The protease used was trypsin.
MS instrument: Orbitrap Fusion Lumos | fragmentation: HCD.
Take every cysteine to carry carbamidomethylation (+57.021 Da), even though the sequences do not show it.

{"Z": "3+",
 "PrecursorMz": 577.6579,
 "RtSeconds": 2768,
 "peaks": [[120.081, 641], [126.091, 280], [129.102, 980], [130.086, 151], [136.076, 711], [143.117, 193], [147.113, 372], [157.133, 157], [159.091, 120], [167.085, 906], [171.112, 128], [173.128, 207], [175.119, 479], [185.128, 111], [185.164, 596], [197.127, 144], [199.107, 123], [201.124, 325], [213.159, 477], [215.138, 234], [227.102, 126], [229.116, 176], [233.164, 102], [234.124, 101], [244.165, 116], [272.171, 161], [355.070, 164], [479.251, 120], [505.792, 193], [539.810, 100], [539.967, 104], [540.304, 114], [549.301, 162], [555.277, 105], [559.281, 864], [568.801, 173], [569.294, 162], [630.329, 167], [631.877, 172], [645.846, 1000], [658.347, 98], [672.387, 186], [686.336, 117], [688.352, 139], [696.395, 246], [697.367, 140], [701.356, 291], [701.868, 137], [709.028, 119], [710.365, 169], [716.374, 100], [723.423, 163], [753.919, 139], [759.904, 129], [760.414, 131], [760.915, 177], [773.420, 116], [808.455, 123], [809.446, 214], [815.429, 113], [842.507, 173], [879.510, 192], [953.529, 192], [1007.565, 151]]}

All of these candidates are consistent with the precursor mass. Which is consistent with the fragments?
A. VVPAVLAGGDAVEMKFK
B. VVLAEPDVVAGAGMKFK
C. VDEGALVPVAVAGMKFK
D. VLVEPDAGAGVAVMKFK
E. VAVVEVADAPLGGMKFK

VLVEPDAGAGVAVMKFK, option D. In terms of matched b and y ions, the counts are 2 for A, 4 for B, 1 for C, 9 for D and 2 for E.

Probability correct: 90%
Peak identities: 147.11: y1, 723.42: y6, 879.51: y8, 1007.57: y10, 539.81: y11^2, 645.85: y13^2, 710.37: y14^2, 759.90: y15^2, 213.16: b2, 129.10: y1-H2O, 130.09: y1-NH3, 701.36: y14-H2O^2, 185.16: a2, 120.08: immonium F